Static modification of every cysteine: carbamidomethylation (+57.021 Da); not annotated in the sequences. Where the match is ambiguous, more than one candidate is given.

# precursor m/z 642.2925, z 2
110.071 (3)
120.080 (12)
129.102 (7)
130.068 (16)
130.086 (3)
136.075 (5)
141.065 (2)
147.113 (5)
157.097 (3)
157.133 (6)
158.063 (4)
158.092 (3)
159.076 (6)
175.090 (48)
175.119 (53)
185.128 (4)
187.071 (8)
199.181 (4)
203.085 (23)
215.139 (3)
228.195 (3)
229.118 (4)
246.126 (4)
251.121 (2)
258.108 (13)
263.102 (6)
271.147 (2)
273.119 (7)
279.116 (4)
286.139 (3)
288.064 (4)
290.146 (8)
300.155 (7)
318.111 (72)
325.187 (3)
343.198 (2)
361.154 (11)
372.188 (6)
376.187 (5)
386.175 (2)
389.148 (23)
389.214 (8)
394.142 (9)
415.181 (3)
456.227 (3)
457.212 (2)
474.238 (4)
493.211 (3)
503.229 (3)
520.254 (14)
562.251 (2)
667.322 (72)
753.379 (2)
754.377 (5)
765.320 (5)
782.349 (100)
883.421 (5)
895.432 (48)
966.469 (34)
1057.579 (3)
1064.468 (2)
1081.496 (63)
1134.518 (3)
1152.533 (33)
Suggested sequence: MADAIDFMVDR, 99%
PTMs: none | Explained intensity: 87% | Cleavages seen: 10 of 10 | From protein: Maspardin (SPG21, Q9NZD8) | Position in protein: 177-187 | Residues the ladder does not order: none
Peak annotations: 175.119 is y1, 290.146 is y2, 389.214 is y3, 520.254 is y4, 667.322 is y5, 782.349 is y6, 895.432 is y7, 966.469 is y8, 1081.496 is y9, 1152.533 is y10, 203.085 is b2, 318.111 is b3, 389.148 is b4, 158.092 is y1-NH3, 273.119 is y2-NH3, 372.188 is y3-NH3, 503.229 is y4-NH3, 765.320 is y6-NH3, 1064.468 is y9-NH3, 1134.518 is y10-H2O, 175.090 is a2, 361.154 is a4, 157.133 is internal-AI-CO, 159.076 is internal-AD-CO, 185.128 is internal-AI, 187.071 is internal-AD, 229.118 is internal-ID, 251.121 is internal-FM-CO, 258.108 is internal-ADA, 263.102 is internal-DF, 279.116 is internal-FM, 300.155 is internal-DAI, 376.187 is internal-IDF, 394.142 is internal-DFM, 415.181 is internal-DAID, 493.211 is internal-DFMV, 120.080 is Imm-F

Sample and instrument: The sample is from Homo sapiens. Conditions of this sample: clinical group: histologically normal; time: adult; material: B cells; extract: basic reversed-phase peptide fractionation; method: basic reversed-phase fractionation, LTQ Orbitrap Elite; fraction: 10. Precursors were fragmented using HCD.